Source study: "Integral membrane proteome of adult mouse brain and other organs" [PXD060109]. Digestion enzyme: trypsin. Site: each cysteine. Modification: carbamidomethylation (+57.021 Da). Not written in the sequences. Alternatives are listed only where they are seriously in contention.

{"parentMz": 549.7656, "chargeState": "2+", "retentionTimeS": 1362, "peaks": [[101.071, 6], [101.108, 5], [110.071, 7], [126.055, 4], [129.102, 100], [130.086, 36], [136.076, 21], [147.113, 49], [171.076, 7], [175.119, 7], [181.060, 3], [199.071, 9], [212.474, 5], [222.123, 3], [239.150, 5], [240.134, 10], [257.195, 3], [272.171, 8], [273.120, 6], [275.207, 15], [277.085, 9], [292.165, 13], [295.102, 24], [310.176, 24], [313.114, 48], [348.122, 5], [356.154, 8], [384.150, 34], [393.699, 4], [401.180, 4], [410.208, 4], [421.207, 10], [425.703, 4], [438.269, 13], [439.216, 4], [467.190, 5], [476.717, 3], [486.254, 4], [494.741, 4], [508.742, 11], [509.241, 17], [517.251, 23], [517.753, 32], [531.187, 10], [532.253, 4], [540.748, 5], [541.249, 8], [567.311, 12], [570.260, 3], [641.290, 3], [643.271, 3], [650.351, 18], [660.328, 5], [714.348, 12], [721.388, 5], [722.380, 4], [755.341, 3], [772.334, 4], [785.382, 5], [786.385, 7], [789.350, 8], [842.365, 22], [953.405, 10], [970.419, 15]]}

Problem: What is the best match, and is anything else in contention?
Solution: KQSNAMEYK
Confidence in the match: 0.99
Also possible: n/a

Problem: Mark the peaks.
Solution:
ion	m/z
y1 +K	147.11
y2 +Y	310.18
y3 +E	439.22
y4 +M	570.26
y5 +A	641.29
y6 +N	755.34
y7 +S	842.37
y8 +Q	970.42
b7	789.35
b8++ +Y	476.72
y1-H2O	129.10
y1-NH3	130.09
y2-H2O	292.17
y3-H2O	421.21
y8-NH3	953.41
b2-H2O	239.15
b2-NH3	240.13
b7-NH3	772.33
a1	101.11
precursor-NH3++	541.25
internal SNA	273.12
immonium Q	101.07
immonium Y	136.08

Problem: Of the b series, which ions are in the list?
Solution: b7 and b8.

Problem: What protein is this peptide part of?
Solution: Calnexin (Canx, P35564), residues 508 to 516.